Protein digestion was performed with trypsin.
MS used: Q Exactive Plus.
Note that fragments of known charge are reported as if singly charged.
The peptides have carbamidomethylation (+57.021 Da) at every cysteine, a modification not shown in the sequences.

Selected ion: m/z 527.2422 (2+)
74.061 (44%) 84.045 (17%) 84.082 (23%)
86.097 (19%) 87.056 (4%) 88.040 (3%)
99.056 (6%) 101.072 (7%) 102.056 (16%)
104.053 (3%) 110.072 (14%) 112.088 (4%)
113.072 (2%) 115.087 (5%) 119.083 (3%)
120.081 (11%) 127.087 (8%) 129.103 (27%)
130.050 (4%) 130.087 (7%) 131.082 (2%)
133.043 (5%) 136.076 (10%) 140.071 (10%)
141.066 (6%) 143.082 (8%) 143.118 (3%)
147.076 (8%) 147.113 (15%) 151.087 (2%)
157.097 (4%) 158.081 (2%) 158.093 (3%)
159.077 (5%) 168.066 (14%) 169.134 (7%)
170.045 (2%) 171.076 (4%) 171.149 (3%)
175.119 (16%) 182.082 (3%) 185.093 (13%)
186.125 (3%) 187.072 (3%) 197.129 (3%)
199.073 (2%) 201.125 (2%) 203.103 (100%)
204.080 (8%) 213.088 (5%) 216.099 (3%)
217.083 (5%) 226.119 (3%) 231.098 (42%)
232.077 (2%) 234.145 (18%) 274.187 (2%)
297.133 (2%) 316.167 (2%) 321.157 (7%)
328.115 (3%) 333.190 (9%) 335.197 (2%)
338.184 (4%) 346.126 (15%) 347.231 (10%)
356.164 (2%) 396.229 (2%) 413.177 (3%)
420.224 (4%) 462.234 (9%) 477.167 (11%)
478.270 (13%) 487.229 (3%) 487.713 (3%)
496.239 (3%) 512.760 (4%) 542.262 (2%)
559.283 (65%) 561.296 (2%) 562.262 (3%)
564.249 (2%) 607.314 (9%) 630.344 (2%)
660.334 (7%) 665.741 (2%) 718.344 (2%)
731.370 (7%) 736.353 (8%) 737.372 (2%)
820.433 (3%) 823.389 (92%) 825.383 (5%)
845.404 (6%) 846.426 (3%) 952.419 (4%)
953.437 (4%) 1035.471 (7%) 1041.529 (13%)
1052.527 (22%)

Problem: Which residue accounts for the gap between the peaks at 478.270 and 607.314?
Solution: A gap of 129.044 fits glutamate (E), residue mass 129.043.

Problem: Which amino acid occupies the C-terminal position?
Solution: K, that is, lysine.

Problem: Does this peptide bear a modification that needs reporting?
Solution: No modification to report.

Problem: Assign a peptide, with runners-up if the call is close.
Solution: TESEEMLSK, 0.99

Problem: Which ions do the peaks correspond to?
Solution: a2 203.10, y7 823.39, a1 74.06, b2 231.10, y1-H2O 129.10, imm(K-NH3) 84.08, imm(L/I) 86.10, y2 234.15, imm(E-H2O) 84.05, imm(E) 102.06, internal ESE 346.13, y1 147.11, y4 478.27, internal SEEM 477.17, y3 347.23, y5 607.31, y6 736.35, y1-NH3 130.09, internal ES 217.08, b2-H2O 213.09, imm(M) 104.05, internal ESE-H2O 328.12, internal ES-H2O 199.07, y6-H2O 718.34, internal LS 201.13

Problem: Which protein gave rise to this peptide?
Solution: Pyruvate kinase (pykF, A0A7H8UHL7), residues 14 to 22; the same sequence is also encoded elsewhere (other genes: 3).

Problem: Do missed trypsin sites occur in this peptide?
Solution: Count: 0.

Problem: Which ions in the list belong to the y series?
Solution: y1, y2, y3, y4, y5, y6 and y7.